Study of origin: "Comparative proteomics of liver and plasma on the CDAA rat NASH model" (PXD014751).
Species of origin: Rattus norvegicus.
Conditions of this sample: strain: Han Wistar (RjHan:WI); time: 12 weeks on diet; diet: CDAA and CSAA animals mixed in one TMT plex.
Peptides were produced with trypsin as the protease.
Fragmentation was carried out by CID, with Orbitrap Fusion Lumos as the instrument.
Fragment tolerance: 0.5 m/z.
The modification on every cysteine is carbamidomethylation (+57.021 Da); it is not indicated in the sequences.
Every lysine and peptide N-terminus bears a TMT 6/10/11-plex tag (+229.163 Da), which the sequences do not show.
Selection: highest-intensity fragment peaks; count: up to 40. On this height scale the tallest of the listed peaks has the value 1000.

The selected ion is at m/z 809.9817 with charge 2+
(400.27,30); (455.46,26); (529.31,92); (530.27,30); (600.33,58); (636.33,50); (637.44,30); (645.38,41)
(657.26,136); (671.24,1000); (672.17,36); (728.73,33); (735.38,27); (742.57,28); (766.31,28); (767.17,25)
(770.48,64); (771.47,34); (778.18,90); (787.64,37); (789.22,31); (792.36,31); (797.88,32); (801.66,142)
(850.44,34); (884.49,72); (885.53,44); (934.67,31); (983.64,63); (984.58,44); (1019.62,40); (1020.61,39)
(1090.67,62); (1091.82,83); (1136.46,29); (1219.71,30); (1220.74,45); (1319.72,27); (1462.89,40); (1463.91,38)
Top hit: AVEAGLNVKPY [firm, 99%]
Formula: C69[13C]8H125N15[15N]2O20
Theoretical neutral mass: 1617.9496 Da
Mass error: -0.5 ppm
Matched intensity: 66%
Bonds covered: 8 of 10
Source protein: Cytoplasmic aconitate hydratase (Aco1, Q63270)
Taxon: Rattus norvegicus
Observed mass: 1617.949 Da
Specificity: one end was not made by the enzyme
Residues the ladder does not order: A1-V2, P10-Y11
Assigned peaks: 400.27: b2, 529.31: b3, 530.27: b3 M+1, 600.33: b4, 636.33: y3, 657.26: b5, 671.24: b9^2, 735.38: y4, 770.48: b6, 771.47: b6 M+1, 884.49: b7, 885.53: b7 M+1, 983.64: b8, 984.58: b8 M+1, 1019.62: y7, 1090.67: y8, 1219.71: y9